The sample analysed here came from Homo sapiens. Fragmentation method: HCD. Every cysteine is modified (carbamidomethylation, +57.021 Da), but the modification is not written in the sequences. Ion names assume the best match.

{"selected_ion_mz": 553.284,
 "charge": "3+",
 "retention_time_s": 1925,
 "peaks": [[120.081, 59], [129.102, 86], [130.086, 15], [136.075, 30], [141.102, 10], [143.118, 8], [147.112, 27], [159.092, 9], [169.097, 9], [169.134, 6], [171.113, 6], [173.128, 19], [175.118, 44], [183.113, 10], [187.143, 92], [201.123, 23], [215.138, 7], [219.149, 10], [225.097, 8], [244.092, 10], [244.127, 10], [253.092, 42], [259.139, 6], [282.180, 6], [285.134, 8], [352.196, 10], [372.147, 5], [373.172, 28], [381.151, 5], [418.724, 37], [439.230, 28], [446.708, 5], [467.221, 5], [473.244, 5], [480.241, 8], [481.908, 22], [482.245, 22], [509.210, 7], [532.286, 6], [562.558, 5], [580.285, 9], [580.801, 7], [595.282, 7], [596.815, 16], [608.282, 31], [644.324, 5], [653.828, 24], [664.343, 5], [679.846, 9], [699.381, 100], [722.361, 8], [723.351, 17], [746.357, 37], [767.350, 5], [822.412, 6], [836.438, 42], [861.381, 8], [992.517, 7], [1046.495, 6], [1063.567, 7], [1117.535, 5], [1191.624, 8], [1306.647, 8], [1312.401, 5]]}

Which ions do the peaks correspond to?
175.12 y1, 439.23 y3, 699.38 y5, 836.44 y6, 418.72 y6^2, 992.52 y8, 1063.57 y9, 532.29 y9^2, 1191.62 y11, 1306.65 y12, 653.83 y12^2, 722.36 y13^2, 481.91 y13^3, 215.14 b2, 352.20 b3, 467.22 b4, 595.28 b6, 723.35 b8, 822.41 b9, 480.24 b10^2, 259.14 y2-NH3, 187.14 a2, 225.10 internal HD-CO, 244.09 internal DGA, 253.09 internal HD, 285.13 internal HF, 381.15 internal HDGA, 120.08 immonium F, 136.08 immonium Y, 482.25 y13^3+i

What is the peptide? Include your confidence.
TIHDGAAGVHFIYTR - near certain